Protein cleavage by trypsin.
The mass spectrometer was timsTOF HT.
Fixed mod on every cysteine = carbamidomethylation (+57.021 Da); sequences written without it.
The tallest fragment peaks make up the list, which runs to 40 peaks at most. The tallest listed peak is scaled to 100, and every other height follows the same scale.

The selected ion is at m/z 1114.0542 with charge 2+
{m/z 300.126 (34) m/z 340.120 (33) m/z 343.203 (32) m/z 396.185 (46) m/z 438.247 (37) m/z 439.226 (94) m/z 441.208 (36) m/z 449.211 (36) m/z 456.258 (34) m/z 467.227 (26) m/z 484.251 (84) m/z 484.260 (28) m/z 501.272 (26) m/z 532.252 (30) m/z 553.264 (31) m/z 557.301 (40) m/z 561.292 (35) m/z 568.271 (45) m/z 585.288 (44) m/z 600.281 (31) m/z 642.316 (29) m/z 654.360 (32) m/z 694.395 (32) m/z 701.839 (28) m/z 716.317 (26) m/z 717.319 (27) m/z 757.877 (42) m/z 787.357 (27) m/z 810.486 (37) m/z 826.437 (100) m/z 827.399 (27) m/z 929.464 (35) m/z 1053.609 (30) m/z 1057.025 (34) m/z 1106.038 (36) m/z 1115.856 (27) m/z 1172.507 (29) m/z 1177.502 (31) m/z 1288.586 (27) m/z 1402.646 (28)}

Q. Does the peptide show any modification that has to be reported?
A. No, none.

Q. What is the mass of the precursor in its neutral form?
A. With 1.00728 as the proton mass, (m/z − 1.00728) × 2 = 2226.094 Da.

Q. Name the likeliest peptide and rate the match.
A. GGQGAITGALLLCEVAYADGYK [99%]

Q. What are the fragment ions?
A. 300.13 (b4+), 467.23 (b6-NH3+), 484.25 (b6+), 553.26 (y5+), 557.30 (a7+), 568.27 (b7-NH3+), 585.29 (b7+), 642.32 (b8+), 716.32 (y6+), 757.88 (y13++), 787.36 (y7+), 826.44 (b10+), 1057.03 (y20++), 1288.59 (y11+)